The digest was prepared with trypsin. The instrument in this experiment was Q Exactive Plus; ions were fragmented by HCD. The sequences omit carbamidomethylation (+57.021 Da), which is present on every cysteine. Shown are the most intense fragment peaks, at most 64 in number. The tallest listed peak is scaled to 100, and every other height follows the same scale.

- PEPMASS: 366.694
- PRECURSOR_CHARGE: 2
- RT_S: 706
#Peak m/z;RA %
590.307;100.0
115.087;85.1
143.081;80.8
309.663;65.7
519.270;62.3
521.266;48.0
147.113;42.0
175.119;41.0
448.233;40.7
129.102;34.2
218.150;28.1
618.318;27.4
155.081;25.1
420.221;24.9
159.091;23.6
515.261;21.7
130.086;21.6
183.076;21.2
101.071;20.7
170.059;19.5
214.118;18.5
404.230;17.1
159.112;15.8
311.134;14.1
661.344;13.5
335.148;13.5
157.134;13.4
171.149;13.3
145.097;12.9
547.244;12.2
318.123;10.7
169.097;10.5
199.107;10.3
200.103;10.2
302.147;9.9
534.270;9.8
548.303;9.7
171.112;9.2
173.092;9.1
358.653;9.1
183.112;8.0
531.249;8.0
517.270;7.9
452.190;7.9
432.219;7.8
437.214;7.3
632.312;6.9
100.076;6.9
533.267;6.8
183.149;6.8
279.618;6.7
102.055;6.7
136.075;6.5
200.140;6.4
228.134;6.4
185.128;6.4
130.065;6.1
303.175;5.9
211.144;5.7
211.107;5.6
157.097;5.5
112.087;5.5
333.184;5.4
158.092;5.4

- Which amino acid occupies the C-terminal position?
  It is arginine (R).

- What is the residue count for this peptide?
  7 residues in total.

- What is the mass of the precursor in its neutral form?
  By the relation M = (m/z − 1.00728) × 2, M is 731.373 Da.

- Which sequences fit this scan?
  AAAALCR, confident

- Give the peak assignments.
  immonium R-NH3 at 112.087, a2 at 115.087, b2 at 143.081, y1-NH3 at 158.092, y1 at 175.119, b3 at 214.118, y2-NH3 at 318.123, y2 at 335.148, y3 at 448.233, y4 at 519.270, y5 at 590.307, y6 at 661.344

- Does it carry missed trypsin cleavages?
  None present.

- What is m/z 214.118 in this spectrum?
  For m/z 214.118, the assignment is b3: the first 3 residues (AAA), charge 1+.